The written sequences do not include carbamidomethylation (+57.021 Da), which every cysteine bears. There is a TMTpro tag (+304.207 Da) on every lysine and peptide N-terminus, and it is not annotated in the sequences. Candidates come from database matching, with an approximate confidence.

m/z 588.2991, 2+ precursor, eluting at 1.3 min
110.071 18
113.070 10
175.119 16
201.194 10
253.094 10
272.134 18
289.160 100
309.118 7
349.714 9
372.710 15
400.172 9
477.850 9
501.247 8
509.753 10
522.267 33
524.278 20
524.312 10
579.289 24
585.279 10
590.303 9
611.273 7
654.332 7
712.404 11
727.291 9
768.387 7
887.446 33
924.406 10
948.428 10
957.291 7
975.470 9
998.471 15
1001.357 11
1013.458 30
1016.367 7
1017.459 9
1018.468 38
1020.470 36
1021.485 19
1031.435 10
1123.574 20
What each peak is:
175.119 y1 +R
289.160 y2 +N
654.332 y5 +IHD
522.267 b2 +GC
887.446 b5 +IHD
501.247 b6 2+ +N
272.134 y2-NH3
579.289 p-H2O 2+
110.071 immonium H
Interpretation: GCIHDNR, probability 85% / none of these, probability 15%
Modified residues: only the fixed ones | Calculated monoisotopic mass: 1174.5838 Da | Precursor mass error: -0.1 ppm | Backbone bonds with an ion: 3 of 6 | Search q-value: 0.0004 | Protein match: Caskin-1 (CASKIN1, Q8WXD9) | Position in protein: 322-328 | Taxon: Homo sapiens | Observed mass: 1174.584 Da | Order not fixed by the main ion series: G1-C2, I3-D5

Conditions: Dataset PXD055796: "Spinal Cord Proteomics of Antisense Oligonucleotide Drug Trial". Biological source: Homo sapiens. Protease used: trypsin. Instrument and fragmentation method: Orbitrap Astral, HCD.